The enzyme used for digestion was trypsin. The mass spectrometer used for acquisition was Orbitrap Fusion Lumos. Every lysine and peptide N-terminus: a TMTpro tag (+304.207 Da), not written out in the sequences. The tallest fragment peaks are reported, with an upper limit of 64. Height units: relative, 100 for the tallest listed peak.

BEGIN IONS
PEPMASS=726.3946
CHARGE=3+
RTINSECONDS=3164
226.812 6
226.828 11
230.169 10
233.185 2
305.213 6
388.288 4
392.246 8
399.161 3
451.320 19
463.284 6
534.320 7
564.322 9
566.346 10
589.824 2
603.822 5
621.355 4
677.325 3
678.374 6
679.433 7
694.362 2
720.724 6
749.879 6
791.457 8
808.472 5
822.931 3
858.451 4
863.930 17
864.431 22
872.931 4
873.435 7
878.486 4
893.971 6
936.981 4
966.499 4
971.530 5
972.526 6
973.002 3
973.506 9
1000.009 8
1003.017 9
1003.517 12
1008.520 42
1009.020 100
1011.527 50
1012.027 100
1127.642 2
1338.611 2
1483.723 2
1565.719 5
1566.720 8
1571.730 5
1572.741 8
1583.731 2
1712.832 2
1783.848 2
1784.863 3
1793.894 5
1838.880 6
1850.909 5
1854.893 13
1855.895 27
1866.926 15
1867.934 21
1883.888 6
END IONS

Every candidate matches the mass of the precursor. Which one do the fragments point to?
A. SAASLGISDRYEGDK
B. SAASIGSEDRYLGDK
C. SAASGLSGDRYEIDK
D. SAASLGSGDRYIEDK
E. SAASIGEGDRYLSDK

Option C: SAASGLSGDRYEIDK.

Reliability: high, 99%
Peak annotations:
451.32  y1
566.35  y2
679.43  y3
808.47  y4
971.53  y5
1127.64  y6
564.32  y6++
392.25  b1
463.28  b2
534.32  b3
621.36  b4
678.37  b5
791.46  b6
878.49  b7
603.82  b10++
749.88  b12++
863.93  b14++
720.72  precursor-NH3+++
305.21  intact tag
864.43  b14++ isotope